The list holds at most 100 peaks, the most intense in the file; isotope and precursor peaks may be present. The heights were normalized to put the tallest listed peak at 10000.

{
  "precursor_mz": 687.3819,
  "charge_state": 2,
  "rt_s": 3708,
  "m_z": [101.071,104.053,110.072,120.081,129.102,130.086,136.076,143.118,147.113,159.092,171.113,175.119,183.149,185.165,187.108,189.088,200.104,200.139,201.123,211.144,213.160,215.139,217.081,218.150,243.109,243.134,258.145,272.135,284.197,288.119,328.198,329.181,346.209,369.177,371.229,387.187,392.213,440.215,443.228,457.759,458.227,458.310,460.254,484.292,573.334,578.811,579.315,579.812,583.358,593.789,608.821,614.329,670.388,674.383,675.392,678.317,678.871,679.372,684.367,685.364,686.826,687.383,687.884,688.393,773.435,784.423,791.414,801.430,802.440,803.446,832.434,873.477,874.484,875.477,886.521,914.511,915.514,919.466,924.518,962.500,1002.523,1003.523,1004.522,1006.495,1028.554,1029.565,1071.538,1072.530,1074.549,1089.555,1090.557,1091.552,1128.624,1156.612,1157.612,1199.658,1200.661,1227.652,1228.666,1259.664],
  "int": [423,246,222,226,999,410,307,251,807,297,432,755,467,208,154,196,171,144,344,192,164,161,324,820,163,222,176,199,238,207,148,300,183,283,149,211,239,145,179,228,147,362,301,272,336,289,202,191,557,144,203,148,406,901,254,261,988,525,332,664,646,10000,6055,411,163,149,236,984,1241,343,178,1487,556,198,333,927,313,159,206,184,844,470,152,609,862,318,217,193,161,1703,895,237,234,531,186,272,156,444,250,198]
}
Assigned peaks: y1 at 147.11; y2 at 218.15; y3 at 346.21; y4 at 460.25; y5 at 573.33; y7 at 791.41; b2 at 272.14; b4 at 484.29; b5 at 583.36; b6 at 670.39; b7 at 801.43; b8 at 914.51; b8(2+) at 457.76; b9 at 1028.55; b10 at 1156.61; b10(2+) at 578.81; b11 at 1227.65; b11(2+) at 614.33; y1-H2O at 129.10; y1-NH3 at 130.09; y2-H2O at 200.14; y2-NH3 at 201.12; y3-H2O at 328.20; y3-NH3 at 329.18; y4-NH3 at 443.23; y11-H2O at 1199.66; b7-H2O(2+) at 392.21; a7 at 773.44; a8 at 886.52; a10 at 1128.62; prec-NH3(2+) at 678.87; prec(2+) at 687.38; imm. Q at 101.07; imm. M at 104.05; b10(2+) M+1 at 579.32; b10(2+) M+2 at 579.81; prec-NH3(2+) M+1 at 679.37; prec(2+) M+1 at 687.88; b8 M+1 at 915.51; b9 M+1 at 1029.57; b10 M+1 at 1157.61; y11-H2O M+1 at 1200.66; b11 M+1 at 1228.67
Peptide matches:
1. RDLVVSMLNQAK (confident)
Modifications: none | Elemental formula: C58H104N18O18S | Cleavages seen: 9 of 11 | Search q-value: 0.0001 | Observed mass: 1372.749 Da | Residues whose order the peaks leave open: R1-D2, L3-V4
Likely interfering peptide: LGISEAQTDALVR, charge 2, m/z 686.87; its peaks: b2 at 171.11; y1 at 175.12; b3 at 284.20; b4 at 371.23; y4 at 458.31; y6 at 674.38; y7 at 802.44; y8 at 873.48; y9 at 1002.52; y10 at 1089.56; y12 at 1259.66

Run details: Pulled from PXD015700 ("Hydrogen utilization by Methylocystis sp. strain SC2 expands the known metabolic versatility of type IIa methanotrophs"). The material is from Methylocystis hydrogenophila. The sample: strain: SC2; material: cells. Enzyme used for proteolysis: trypsin. Spectra were acquired on Q Exactive.